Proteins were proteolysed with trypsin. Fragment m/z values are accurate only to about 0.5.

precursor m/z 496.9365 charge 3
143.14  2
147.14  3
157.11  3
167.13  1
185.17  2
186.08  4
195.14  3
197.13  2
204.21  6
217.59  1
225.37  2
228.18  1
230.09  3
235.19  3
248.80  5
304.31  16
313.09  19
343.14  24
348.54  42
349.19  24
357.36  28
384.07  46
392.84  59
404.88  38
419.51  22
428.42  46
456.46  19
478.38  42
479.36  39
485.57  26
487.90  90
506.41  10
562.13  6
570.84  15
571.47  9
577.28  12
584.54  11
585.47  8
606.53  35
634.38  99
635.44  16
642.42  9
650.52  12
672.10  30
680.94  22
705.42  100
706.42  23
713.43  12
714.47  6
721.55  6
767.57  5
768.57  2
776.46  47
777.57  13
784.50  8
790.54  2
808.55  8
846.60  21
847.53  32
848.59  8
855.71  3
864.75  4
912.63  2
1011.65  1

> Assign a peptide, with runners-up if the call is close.
#1 KRQTQAAAGVEAMK (99%)

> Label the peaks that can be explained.
- y_7, 705.42
- y_6, 634.38
- b_7++, 392.84
- y_8, 776.46
- b_8++, 428.42
- y_4, 478.38
- b_12+++, 404.88
- b_12++, 606.53
- y_9, 847.53
- b_13++ or y_13-H2O++, 672.10
- b_6++, 357.36
- y_3, 349.19
- y_7 isotope, 706.42
- y_13++, 680.94
- b_8-H2O++, 419.51
- y_6 isotope, 635.44
- b_11++, 570.84
- y_8 isotope, 777.57
- y_5, 577.28
- b_6, 713.43
- b_10++, 506.41
- b_5, 642.42
- y_9 isotope, 848.59
- b_7, 784.50
- b_6 isotope, 714.47
- b_7-NH3, 767.57
- y_1, 147.14
- b_9, 912.63
- b_7-NH3 isotope, 768.57
- b_10, 1011.65

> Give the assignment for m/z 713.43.
Assignment for m/z 713.43: b_6, i.e. the first 6 residues (KRQTQA), charge 1+.

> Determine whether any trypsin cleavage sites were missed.
Missed cleavages: 2; C-terminal to K1 and R2.